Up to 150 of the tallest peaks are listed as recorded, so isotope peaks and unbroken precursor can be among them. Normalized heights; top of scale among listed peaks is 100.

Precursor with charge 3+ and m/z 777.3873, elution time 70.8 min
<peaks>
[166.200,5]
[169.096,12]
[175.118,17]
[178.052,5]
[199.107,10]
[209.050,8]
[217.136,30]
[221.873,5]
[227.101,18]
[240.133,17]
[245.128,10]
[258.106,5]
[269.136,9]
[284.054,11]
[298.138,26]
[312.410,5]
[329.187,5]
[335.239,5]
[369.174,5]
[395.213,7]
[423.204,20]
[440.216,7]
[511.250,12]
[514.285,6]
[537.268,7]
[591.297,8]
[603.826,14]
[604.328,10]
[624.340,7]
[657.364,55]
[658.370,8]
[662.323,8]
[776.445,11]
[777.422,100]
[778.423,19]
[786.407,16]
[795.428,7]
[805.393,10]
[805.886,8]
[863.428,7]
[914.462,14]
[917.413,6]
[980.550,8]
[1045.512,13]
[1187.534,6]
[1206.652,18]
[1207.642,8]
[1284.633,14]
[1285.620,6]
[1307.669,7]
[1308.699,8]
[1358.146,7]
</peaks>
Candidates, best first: {"ALPEAAAPPPMPAAMQEPSAGGIR": "90%"}
Elemental formula: C101H164N28O31S2
Error: -6.8 ppm
Share of listed intensity explained: 37%
Backbone bonds with an ion: 8 of 23
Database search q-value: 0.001
Organism: Nitrospira moscoviensis
Precursor neutral mass: 2329.140 Da
Residues the ladder does not order: A1-A7, P9-M11, P12-A14, P18-I23
Explained peaks: 175.118 [y1]; 240.133 [int(AAP)]; 298.138 [int(PEA)]; 329.187 [y7²⁺]; 369.174 [int(PEAA)]; 423.204 [int(PPPM)]; 440.216 [int(PEAAA)]; 537.268 [int(PEAAAP)]; 591.297 [int(PPPMPA)]; 624.340 [b7]; 657.364 [y7]; 658.370 [y7 iso1]; 786.407 [y8]; 805.393 [y16²⁺]; 914.462 [y9]; 1045.512 [y10]; 1284.633 [y13]

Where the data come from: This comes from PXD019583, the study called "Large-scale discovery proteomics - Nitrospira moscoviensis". The biological material was derived from Nitrospira moscoviensis. Recorded for this sample: run type: fraction series; strain: M-1; genome: NZ_CP011801.1; material: cells; medium: NOB mineral salts medium with nitrite; setting: membrane bioreactor, steady state; extract: soluble protein fraction, high pH reversed-phase fractionated; fraction: high pH fraction 6. The proteins underwent trypsin digestion. The mass spectrometer was Q Exactive.